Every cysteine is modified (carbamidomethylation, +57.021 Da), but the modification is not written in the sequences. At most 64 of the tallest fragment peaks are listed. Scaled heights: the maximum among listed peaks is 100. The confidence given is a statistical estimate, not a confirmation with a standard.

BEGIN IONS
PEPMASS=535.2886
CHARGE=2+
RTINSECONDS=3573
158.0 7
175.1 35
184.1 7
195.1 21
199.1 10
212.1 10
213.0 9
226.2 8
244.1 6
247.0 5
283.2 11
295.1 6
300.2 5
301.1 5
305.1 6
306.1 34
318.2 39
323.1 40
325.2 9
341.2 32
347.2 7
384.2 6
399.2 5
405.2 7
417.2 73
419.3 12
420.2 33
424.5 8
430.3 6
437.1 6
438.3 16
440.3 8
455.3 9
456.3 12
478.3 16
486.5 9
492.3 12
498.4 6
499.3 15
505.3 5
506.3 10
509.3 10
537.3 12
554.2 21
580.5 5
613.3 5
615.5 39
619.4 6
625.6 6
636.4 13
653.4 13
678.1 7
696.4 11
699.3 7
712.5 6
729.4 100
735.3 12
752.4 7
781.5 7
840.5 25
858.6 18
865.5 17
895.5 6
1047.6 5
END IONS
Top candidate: NPENVVVE(+14.02)R
Posterior probability: 90%
Lower-ranked matches: none
Mods: methylation on E8 | Molecular formula: C45H76N14O16 | Theoretical neutral mass: 1068.5564 Da | Bonds covered: 8 of 8 | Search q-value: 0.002 | Source protein: Alba family protein (CGC20_21265, A0A3S7X842) | Protein positions: 110-118 | Taxon: Leishmania donovani | Precursor neutral mass: 1068.563 Da | Stretches of unproven order: none
Peak annotations:
* 175.1 = y1
* 318.2 = y2
* 417.2 = y3
* 615.5 = y5
* 729.4 = y6
* 858.6 = y7
* 478.3 = y8++
* 212.1 = b2
* 341.2 = b3
* 455.3 = b4
* 554.2 = b5
* 653.4 = b6
* 752.4 = b7
* 895.5 = b8
* 158.0 = y1-NH3
* 300.2 = y2-H2O
* 399.2 = y3-H2O
* 498.4 = y4-H2O
* 499.3 = y4-NH3
* 712.5 = y6-NH3
* 840.5 = y7-H2O
* 195.1 = b2-NH3
* 323.1 = b3-H2O
* 437.1 = b4-H2O
* 438.3 = b4-NH3
* 537.3 = b5-NH3
* 636.4 = b6-NH3
* 735.3 = b7-NH3
* 184.1 = a2

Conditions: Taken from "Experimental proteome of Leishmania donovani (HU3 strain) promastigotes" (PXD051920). Sample species: Leishmania donovani. Recorded for this sample: strain: HU3; material: promastigote cells; time: mid-logarithmic growth phase; medium: RPMI with 10% fetal bovine serum and hemin. Protease: trypsin. MS/MS acquired on LTQ Orbitrap Velos. Fragment masses are of low resolution, good to about 0.5 m/z.